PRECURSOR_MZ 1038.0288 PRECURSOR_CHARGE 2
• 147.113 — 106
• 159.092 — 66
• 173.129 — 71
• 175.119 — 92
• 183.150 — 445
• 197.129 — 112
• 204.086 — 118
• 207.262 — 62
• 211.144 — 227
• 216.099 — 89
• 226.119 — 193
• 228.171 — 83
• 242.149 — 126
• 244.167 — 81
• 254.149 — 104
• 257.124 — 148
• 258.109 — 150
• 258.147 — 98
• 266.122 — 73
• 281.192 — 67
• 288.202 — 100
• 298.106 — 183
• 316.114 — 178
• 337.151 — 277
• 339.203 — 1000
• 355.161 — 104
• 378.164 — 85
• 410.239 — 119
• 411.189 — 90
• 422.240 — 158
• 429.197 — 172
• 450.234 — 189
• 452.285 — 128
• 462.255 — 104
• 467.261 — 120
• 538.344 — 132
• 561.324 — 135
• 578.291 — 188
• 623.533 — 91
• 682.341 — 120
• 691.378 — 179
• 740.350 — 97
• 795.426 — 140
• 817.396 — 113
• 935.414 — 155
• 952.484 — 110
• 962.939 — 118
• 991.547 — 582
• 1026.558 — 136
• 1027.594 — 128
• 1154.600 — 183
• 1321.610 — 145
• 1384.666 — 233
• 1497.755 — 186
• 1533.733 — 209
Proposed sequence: [-17.0265]-QQPLQLDDYPVSFVESVK [90%]
PTMs: cyclisation to pyroglutamate on the N-terminus
Molecular formula: C95H143N21O31
Mass error: +8.3 ppm
Intensity explained: 46%
Bonds covered: 10 of 17
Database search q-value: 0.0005
Observed mass: 2074.043 Da
Order taken from the database: Q1-P3, P10-V11, S12-F13, E15-V17
Annotated peaks: 147.11 (y1+) | 228.17 (y2-H2O+) | 337.15 (b3+) | 339.20 (int. QPL) | 422.24 (a4+) | 450.23 (b4+) | 452.29 (int. PLQL) | 462.26 (y4+) | 467.26 (int. QPLQ) | 561.32 (y5+) | 578.29 (b5+) | 682.34 (int. PLQLDD) | 691.38 (b6+) | 795.43 (y7+) | 991.55 (y9+) | 1154.60 (y10+) | 1384.67 (y12+) | 1497.76 (y13+)

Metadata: For digestion, trypsin was used. The method of fragmentation was HCD.